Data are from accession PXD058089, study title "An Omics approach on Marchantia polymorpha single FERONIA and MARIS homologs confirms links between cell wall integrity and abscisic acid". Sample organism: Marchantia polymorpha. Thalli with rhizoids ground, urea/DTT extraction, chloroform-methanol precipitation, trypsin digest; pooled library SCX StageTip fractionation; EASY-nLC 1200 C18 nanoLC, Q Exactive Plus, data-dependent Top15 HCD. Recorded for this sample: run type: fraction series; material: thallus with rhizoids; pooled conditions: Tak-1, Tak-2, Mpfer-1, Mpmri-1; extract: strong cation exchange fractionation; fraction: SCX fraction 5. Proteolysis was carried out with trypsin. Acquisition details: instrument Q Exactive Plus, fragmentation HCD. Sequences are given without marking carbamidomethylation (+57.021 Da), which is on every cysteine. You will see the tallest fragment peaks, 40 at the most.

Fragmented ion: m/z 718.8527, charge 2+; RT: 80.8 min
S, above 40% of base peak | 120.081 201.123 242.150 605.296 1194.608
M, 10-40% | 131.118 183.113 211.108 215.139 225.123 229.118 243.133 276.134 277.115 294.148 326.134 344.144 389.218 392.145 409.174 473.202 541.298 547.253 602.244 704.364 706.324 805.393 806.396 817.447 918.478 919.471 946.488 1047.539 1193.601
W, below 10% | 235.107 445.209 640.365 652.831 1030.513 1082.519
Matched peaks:
m/z 120.081: Imm-F
m/z 201.123: a2
m/z 211.108: b2-H2O
m/z 215.139: int. EL-CO
m/z 225.123: int. EL-H2O
m/z 229.118: b2
m/z 243.133: int. EL
m/z 294.148: y2
m/z 326.134: b3-H2O
m/z 344.144: b3
m/z 392.145: y3-NH3
m/z 409.174: y3
m/z 473.202: b4-H2O
m/z 541.298: y5-CH4SO
m/z 602.244: b5-H2O
m/z 605.296: y5
m/z 640.365: y6-CH4SO
m/z 704.364: y6
m/z 817.447: y7
m/z 946.488: y8
Candidates:
  EVDFELVPVDM(ox)K 99%
Mods: oxidation on M11
Chemical formula: C64H101N13O22S
Calculated monoisotopic mass: 1435.6905 Da
Share of listed intensity explained: 54%
Bond coverage: 8 of 11
Order not shown by the fragments: E1-V2, P8-V9, M11-K12